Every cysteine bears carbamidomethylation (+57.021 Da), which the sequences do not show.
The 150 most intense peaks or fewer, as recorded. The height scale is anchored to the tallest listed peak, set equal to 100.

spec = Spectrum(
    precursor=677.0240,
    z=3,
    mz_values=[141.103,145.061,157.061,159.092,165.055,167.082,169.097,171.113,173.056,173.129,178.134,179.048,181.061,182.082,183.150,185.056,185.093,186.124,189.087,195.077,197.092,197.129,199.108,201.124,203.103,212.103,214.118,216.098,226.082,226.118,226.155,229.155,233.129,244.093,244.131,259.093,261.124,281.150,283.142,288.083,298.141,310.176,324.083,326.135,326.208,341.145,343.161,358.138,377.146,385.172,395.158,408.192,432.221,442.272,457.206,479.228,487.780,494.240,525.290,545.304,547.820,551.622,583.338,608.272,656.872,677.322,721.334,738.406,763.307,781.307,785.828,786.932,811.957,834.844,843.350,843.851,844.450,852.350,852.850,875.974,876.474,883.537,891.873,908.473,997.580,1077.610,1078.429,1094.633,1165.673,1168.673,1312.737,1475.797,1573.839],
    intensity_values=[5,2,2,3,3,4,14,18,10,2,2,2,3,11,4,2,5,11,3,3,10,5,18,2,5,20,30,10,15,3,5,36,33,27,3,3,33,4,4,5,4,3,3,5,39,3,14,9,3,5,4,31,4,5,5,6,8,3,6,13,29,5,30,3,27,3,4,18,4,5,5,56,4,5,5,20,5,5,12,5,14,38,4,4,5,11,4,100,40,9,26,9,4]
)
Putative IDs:
  VNENPYFAPNPKIIRQE	0.99
Elemental formula: C92H141N25O27
Monoisotopic mass: 2028.0429 Da
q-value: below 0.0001
Neutral mass: 2028.050 Da
Stretches of unproven order: V1-N2, P11-I13, R15-E17
Peak annotations: 141.103 = internal-AP-CO, 169.097 = internal-AP, 186.124 = a2, 197.092 = b2-NH3, 212.103 = internal-NP, 214.118 = b2, 216.098 = internal-NE-CO, 226.082 = internal-NE-H2O, 226.155 = internal-PK, 233.129 = internal-PY-CO, 244.093 = internal-NE, 259.093 = y2-NH3, 261.124 = internal-PY, 283.142 = internal-APN, 326.135 = b3-NH3, 341.145 = internal-ENP, 343.161 = b3, 358.138 = internal-NEN, 408.192 = internal-PYF, 432.221 = y3, 442.272 = y7++, 457.206 = b4, 479.228 = internal-PYFA, 545.304 = y4, 547.820 = y9++, 583.338 = y10++, 656.872 = y11++, 738.406 = y12++, 786.932 = y13++, 883.537 = y7, 908.473 = y15++, 997.580 = y8, 1077.610 = y9-NH3, 1094.633 = y9, 1165.673 = y10, 1312.737 = y11, 1475.797 = y12

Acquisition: Protease digestion: not performed. The instrument was Q Exactive.